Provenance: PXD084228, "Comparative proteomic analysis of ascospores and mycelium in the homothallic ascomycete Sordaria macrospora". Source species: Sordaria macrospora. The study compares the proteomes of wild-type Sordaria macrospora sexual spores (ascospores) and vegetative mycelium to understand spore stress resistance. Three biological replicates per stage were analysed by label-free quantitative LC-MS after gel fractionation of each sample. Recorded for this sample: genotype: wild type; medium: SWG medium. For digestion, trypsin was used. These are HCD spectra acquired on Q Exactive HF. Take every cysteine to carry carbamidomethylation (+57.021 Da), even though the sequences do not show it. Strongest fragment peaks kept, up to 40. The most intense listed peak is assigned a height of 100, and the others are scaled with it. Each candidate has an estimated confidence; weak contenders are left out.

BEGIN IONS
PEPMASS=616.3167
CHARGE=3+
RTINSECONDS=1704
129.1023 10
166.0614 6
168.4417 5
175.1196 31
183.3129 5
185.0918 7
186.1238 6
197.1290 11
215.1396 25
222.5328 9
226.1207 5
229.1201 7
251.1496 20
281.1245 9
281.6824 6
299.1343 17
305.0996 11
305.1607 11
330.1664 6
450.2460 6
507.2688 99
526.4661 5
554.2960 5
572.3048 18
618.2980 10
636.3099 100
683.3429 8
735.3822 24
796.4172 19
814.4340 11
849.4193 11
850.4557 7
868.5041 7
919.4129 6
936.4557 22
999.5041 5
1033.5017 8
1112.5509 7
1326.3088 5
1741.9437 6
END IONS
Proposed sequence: EINKSELPSNVEGGAFR
Confidence: 99%
Alternative assignments: n/a
Mods: none; Monoisotopic mass: 1845.9221 Da; Precursor mass error: +3.3 ppm; Matched intensity: 77%; Bond coverage: 9 of 16; From protein: 60S ribosomal protein L13 (SMACR_12601, A0A8S8ZXY5); Location: 167-183; Measured neutral mass: 1845.928 Da; Order taken from the database: E1-S5, E6-L7, G14-F16
Assigned peaks:
mz,ion
175.1196,y1
450.2460,y4
507.2688,y5
636.3099,y6
735.3822,y7
849.4193,y8
936.4557,y9
1033.5017,y10
572.3048,b5
814.4340,b7
1112.5509,b10
305.1607,y2-NH3
618.2980,y6-H2O
554.2960,b5-H2O
683.3429,b6-H2O
796.4172,b7-H2O
215.1396,a2
185.0918,int. PS
229.1201,int. VE
281.1245,int. PSN-H2O
299.1343,int. PSN
330.1664,int. SEL